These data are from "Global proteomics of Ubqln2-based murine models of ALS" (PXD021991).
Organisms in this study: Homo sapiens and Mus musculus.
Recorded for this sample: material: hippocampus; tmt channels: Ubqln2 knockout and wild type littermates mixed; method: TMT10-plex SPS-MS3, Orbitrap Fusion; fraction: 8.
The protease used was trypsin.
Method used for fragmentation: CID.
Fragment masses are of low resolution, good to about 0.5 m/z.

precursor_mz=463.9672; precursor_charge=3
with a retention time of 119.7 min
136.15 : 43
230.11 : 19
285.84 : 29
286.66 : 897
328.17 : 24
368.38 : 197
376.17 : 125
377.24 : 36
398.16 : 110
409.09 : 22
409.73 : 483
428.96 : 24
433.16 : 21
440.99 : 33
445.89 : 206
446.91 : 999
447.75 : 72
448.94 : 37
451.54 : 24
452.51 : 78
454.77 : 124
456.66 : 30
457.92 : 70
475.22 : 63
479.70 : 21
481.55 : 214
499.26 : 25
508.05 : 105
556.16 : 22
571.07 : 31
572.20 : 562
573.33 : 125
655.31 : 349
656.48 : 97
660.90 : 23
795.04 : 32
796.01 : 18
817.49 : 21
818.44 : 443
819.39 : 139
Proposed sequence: [+229.1629]-LGVGVYPVK[+229.1629], 0.99
Modifications: a TMT 6/10/11-plex tag on the N-terminus and a TMT 6/10/11-plex tag on K9 | Calculated monoisotopic mass: 1388.8797 Da | Precursor error: +0.0 ppm | Explained intensity: 65% | Measured neutral mass: 1388.880 Da
Ion assignments:
376.17	y(1)
475.22	y(2)
572.20	y(3)
286.66	y(3)++
368.38	y(4)++
445.89	y(6)++
499.26	b(3)
556.16	b(4)
655.31	b(5)
328.17	b(5)++
818.44	b(6)
409.73	b(6)++
508.05	b(8)++
377.24	y(1) M+1
573.33	y(3) M+1
656.48	b(5) M+1
819.39	b(6) M+1